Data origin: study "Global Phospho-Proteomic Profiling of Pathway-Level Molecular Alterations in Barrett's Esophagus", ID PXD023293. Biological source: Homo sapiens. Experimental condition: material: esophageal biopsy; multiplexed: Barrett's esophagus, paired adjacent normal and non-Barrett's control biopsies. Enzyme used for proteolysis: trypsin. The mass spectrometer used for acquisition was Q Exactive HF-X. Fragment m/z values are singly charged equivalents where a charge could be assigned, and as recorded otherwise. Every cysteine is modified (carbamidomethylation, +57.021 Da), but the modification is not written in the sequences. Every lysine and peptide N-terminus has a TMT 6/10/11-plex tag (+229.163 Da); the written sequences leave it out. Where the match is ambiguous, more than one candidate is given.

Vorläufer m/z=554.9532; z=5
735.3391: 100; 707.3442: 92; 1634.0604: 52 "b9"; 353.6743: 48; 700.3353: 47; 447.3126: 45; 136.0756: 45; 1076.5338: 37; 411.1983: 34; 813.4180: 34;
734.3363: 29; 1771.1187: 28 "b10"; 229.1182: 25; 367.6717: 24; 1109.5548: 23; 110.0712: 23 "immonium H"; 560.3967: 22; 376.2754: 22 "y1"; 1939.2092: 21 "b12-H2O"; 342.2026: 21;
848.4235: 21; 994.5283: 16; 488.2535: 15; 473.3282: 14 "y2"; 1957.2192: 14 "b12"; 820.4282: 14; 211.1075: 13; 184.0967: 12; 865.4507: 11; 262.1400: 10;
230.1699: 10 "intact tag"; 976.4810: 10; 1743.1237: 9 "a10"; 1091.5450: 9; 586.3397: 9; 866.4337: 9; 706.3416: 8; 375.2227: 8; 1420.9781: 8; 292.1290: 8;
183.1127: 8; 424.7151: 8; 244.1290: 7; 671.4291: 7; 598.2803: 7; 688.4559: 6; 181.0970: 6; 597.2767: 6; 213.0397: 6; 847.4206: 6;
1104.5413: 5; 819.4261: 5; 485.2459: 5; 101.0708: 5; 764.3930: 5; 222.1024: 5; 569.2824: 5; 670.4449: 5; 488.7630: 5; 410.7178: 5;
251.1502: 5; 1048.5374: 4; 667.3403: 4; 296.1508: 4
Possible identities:
- IGPKKPLPDHVSIVEPK	highly likely
Chemical formula: C118[13C]16H224N26[15N]4O31
Precursor error: +0.2 ppm
Intensity explained: 17%
Cleavages seen: 5 of 16
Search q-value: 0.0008
Protein match: Small ribosomal subunit protein uS3 (RPS3, P23396)
Precursor neutral mass: 2769.730 Da